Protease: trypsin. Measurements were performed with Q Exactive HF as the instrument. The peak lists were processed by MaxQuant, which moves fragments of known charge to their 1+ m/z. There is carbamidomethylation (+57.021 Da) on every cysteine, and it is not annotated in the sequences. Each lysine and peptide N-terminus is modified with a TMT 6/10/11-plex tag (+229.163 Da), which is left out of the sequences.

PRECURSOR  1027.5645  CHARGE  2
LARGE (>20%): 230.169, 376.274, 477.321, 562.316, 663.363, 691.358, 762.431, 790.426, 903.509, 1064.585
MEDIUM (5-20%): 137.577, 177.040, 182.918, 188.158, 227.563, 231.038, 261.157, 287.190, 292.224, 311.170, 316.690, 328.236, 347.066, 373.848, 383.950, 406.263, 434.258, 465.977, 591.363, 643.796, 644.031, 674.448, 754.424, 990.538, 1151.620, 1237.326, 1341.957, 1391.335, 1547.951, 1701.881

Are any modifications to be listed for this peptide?
No, none.

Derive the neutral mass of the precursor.
Neutral mass: 2053.114 Da; formula: (m/z − 1.00728) × 2.

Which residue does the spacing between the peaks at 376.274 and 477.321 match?
Difference 101.047, in line with threonine (T) (residue mass 101.048).

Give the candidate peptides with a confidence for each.
GFQEVISPNVYNTK, probability 99%

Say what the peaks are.
- intact tag, 230.169
- b(1), 287.190
- internal-PNV, 311.170
- y(1), 376.274
- a(2), 406.263
- b(2), 434.258
- y(2), 477.321
- b(3), 562.316
- y(3), 591.363
- a(4), 663.363
- b(4), 691.358
- y(4), 754.424
- a(5), 762.431
- b(5), 790.426
- b(6), 903.509
- b(7), 990.538
- y(7), 1064.585
- y(8), 1151.620

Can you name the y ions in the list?
y1, y2, y3, y4, y7 and y8.

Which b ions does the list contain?
b1, b2, b3, b4, b5, b6 and b7.

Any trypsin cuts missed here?
Missed cleavages: none.

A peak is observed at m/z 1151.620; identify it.
Ion y(8) is the peak at m/z 1151.620: the last 8 residues (SPNVYNTK), charge 1+.